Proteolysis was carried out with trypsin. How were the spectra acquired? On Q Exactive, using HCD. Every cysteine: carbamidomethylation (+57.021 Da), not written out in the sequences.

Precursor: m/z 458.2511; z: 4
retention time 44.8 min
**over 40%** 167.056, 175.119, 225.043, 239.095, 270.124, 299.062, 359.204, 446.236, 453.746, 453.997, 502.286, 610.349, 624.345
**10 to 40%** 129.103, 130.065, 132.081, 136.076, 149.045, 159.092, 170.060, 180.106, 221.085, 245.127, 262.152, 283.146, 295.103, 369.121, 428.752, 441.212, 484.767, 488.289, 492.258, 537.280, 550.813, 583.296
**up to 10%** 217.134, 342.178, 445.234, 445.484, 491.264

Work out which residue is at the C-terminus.
Arginine, R.

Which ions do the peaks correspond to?
175.119 -> y1 | 262.152 -> y2 | 359.204 -> y3 | 180.106 -> y3 2+ | 446.236 -> y4 | 583.296 -> y5 | 428.752 -> b6 2+ | 502.286 -> b7 2+ | 550.813 -> b8 2+ | 624.345 -> b9 2+ | 491.264 -> b11 3+ | 245.127 -> y2-NH3 | 342.178 -> y3-NH3 | 283.146 -> y5-H2O 2+ | 453.746 -> parent-H2O 4+ | 453.997 -> parent-NH3 4+ | 159.092 -> imm(W)

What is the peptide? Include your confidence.
WIRRPFFPFHSPSR, probability 99%

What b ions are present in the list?
b6, b7, b8, b9 and b11.

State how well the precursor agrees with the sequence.
The expected m/z is 458.2482, making the error +6.3 ppm.

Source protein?
Alpha-crystallin B chain (CRYAB, P02511), residues 9 to 22.

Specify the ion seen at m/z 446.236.
Peak at m/z 446.236, assigned y4: the last 4 residues (SPSR), charge 1+.